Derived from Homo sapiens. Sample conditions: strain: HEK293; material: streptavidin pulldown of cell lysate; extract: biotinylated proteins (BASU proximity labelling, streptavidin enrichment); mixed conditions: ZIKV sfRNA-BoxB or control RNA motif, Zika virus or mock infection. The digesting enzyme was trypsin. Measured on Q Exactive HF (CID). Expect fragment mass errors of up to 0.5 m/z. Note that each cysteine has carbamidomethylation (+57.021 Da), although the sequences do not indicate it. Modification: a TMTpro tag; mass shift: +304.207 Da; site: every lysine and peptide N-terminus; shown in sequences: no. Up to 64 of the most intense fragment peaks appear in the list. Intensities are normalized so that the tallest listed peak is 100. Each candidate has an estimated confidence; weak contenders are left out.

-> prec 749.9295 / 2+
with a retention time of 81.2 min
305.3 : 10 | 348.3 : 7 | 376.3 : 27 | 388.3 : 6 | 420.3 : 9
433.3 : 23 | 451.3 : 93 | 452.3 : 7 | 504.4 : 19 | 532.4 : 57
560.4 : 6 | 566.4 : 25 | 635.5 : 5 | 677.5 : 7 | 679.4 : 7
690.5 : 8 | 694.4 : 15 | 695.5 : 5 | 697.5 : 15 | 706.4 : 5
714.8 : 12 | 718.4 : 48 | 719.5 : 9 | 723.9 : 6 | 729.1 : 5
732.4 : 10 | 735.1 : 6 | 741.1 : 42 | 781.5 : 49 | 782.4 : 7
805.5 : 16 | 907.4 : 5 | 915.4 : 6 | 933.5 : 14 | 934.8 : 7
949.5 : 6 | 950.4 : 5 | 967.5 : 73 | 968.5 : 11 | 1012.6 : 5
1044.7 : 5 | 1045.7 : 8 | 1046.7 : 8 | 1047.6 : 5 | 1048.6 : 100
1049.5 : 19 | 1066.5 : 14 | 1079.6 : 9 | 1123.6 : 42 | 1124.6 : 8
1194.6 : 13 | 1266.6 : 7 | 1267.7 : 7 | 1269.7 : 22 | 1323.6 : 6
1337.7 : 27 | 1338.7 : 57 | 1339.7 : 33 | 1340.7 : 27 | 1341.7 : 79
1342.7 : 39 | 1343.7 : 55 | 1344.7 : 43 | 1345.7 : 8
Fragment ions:
| m/z | ion |
|---|---|
| 451.3 | y1 +K |
| 566.4 | y2 +D |
| 694.4 | y3 +Q |
| 781.5 | y4 +S |
| 967.5 | y5 +W |
| 1066.5 | y6 +V |
| 1123.6 | y7 +G |
| 376.3 | b1 +A |
| 433.3 | b2 +G |
| 532.4 | b3 +V |
| 718.4 | b4 +W |
| 805.5 | b5 +S |
| 933.5 | b6 +Q |
| 1048.6 | b7 +D |
| 677.5 | y3-NH3 |
| 949.5 | y5-H2O |
| 915.4 | b6-H2O |
| 348.3 | a1 |
| 504.4 | a3 |
| 690.5 | a4 |
| 741.1 | precursor-H2O++ |
| 452.3 | y1 isotope |
| 695.5 | y3 isotope |
| 719.5 | b4 isotope |
| 782.4 | y4 isotope |
| 968.5 | y5 isotope |
| 1124.6 | y7 isotope |
ID: AGVWSQDK, probability 99%
Modified residues: only the fixed ones | Molecular formula: C55[13C]14H109N13[15N]4O19 | Backbone bonds with an ion: 7 of 7 | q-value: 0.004 | Specificity: one end was not made by the enzyme | Order not fixed by the main ion series: none